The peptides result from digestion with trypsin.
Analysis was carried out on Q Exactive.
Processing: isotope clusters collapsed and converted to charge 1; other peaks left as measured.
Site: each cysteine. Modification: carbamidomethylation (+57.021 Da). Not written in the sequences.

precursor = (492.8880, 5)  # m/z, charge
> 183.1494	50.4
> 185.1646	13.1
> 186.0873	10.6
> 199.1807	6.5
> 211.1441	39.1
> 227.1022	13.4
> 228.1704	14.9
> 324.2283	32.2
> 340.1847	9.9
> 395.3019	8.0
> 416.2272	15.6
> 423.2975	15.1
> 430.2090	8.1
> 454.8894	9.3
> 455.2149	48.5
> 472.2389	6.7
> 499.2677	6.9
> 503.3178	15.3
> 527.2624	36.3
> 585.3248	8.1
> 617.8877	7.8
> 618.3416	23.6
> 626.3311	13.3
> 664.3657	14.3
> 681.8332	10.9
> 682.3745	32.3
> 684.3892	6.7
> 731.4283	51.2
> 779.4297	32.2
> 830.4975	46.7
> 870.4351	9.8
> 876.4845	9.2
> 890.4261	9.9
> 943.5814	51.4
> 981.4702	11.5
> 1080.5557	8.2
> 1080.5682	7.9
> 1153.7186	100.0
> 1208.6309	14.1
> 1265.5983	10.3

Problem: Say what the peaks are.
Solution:
- 186.0873: internal-GQ
- 211.1441: b2-17
- 227.1022: internal-PE
- 228.1704: b2
- 324.2283: internal-PLL
- 340.1847: internal-PEL
- 423.2975: internal-VPLL
- 430.2090: internal-PFGQ
- 455.2149: internal-PELD
- 472.2389: internal-IDDK
- 503.3178: y4
- 527.2624: internal-PPFGQ
- 617.8877: y11-18(2+)
- 618.3416: y5
- 626.3311: internal-PPFGQV
- 664.3657: b6-18
- 682.3745: b6
- 731.4283: y6
- 779.4297: b7
- 830.4975: y7
- 876.4845: b8
- 943.5814: y8
- 1080.5682: b10
- 1153.7186: y10
- 1208.6309: b11

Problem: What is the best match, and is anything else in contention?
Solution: VKPELDPPFGQVPLLVIDDKIK (99%)

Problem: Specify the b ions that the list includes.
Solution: b2, b6, b7, b8, b10 and b11.

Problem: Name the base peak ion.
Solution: m/z 1153.7186 is y10: the last 10 residues (PLLVIDDKIK), charge 1+.

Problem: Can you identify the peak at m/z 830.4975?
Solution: m/z 830.4975 = y7; the last 7 residues (VIDDKIK), charge 1+.